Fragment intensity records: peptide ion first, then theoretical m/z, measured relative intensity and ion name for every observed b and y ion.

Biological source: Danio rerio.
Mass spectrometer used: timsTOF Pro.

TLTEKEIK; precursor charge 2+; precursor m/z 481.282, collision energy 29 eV
260.197	212	y2
316.187	344	b3
389.239	241	y3
445.229	201	b4
517.334	304	y4
573.324	195	b5
646.377	448	y5
702.367	52	b6
747.425	999	y6
815.451	52	b7
860.509	52	y7

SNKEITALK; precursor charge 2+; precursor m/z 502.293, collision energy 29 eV
260.197	478	y2
330.177	436	b3
331.234	900	y3
432.282	999	y4
459.220	570	b4
545.366	682	y5
572.304	640	b5
673.352	394	b6
674.408	492	y6
744.389	310	b7
802.503	535	y7
857.473	148	b8
916.546	155	y8

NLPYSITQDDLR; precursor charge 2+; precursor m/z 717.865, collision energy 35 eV
288.203	141	y2
325.187	317	b3
403.230	905	y3
488.250	482	b4
518.257	270	y4
575.282	740	b5
646.315	106	y5
747.363	623	y6
789.414	270	b7
860.447	470	y7
947.479	447	y8
1110.543	999	y9
1207.595	106	y10

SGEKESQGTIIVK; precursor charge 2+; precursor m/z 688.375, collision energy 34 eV
246.181	775	y2
274.103	333	b3
359.265	488	y3
402.198	232	b4
472.349	441	y4
531.241	999	b5
573.397	372	y5
618.273	775	b6
630.419	457	y6
746.332	232	b7
758.477	85	y7
803.353	294	b8
845.509	372	y8
904.401	201	b9
974.552	581	y9
1017.485	356	b10
1102.647	225	y10
1130.569	349	b11
1229.637	263	b12

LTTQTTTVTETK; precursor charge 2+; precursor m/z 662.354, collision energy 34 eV
215.139	54	b2
248.160	157	y2
316.187	315	b3
377.203	239	y3
444.245	293	b4
478.251	999	y4
545.293	217	b5
577.319	440	y5
678.367	679	y6
779.415	331	y7
846.457	54	b8
880.462	744	y8
1008.521	81	y9
1109.568	60	y10
1210.616	125	y11

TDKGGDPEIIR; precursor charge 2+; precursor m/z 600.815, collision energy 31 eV
288.203	358	y2
345.177	376	b3
401.287	211	y3
402.198	458	b4
459.220	257	b5
530.330	376	y4
574.247	651	b6
627.382	944	y5
742.409	137	y6
799.431	926	y7
800.342	449	b8
856.452	999	y8
913.426	422	b9
984.547	440	y9
1026.510	119	b10
1099.574	330	y10

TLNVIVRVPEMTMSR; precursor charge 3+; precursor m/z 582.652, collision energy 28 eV
215.139	222	b2
329.182	184	b3
393.191	92	y3
398.756	205	b7^2
426.191	238	y7^2
428.250	167	b4
494.239	38	y4
496.816	180	b9^2
541.334	159	b5
553.776	652	y9^2
603.310	430	y10^2
625.280	146	y5
640.403	146	b6
659.852	802	y11^2
709.386	506	y12^2
754.322	84	y6
766.408	999	y13^2
822.950	309	y14^2
851.375	109	y7
895.572	42	b8
950.443	134	y8